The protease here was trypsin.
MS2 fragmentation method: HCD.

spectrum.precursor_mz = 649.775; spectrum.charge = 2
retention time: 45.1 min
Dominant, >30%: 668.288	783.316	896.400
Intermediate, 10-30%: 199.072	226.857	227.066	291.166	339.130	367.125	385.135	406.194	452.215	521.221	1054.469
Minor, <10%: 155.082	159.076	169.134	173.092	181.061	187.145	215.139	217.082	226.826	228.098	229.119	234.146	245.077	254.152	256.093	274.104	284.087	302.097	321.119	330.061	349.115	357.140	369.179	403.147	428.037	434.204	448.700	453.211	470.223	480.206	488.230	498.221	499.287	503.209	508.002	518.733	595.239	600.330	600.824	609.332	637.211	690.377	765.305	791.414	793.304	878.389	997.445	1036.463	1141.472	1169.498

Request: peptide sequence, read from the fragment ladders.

The precursor, m/z 649.775 with charge state 2+, has neutral mass 1297.535 Da.

y-ion series, C-terminus onward, starting at 19.018 (water plus a proton):
y2 234.146: +215.128 = a gap consistent with K + S
y3 291.166: +57.020 = G
y4 406.194: +115.028 = D
y5 521.221: +115.027 = D
y6 668.288: +147.067 = F
y7 783.316: +115.028 = D
y8 896.400: +113.084 = L/I
y9 997.445: +101.045 = T
y10 1054.469: +57.024 = G
y11 1169.498: +115.029 = D
Last y ion to whole peptide (MH+): 129.04 = E

Here is the b series, read from the N-terminus and starting from a proton (1.007):
b2 245.077: +244.070 = a gap consistent with D + E, or M(+15.99) + P
b3 302.097: +57.020 = G
b4 403.147: +101.050 = T

Combined: EDGTLDFDDG[gap 215.128]. These steps give only the mass of each gap. Leu and Ile weigh the same, so both are written L.

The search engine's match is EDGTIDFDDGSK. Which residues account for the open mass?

215.128 Da is SK, whose residues add up to 215.127.
Total: 1297.531 Da calculated, 1297.535 Da from the precursor.

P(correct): 99%
Peak assignments: 159.08 = internal GT, 187.15 = internal TI-CO, 215.14 = internal TI, 217.08 = a2, 227.07 = b2-H2O, 229.12 = internal ID, 234.15 = y2, 245.08 = b2, 274.10 = a3, 284.09 = b3-H2O, 291.17 = y3, 302.10 = b3, 385.14 = b4-H2O, 403.15 = b4, 406.19 = y4, 448.70 = y8 2+, 498.22 = b5-H2O, 503.21 = y5-H2O, 518.73 = y10-H2O 2+, 521.22 = y5, 668.29 = y6, 765.31 = y7-H2O, 783.32 = y7, 878.39 = y8-H2O, 896.40 = y8, 997.45 = y9, 1036.46 = y10-H2O, 1054.47 = y10, 1169.50 = y11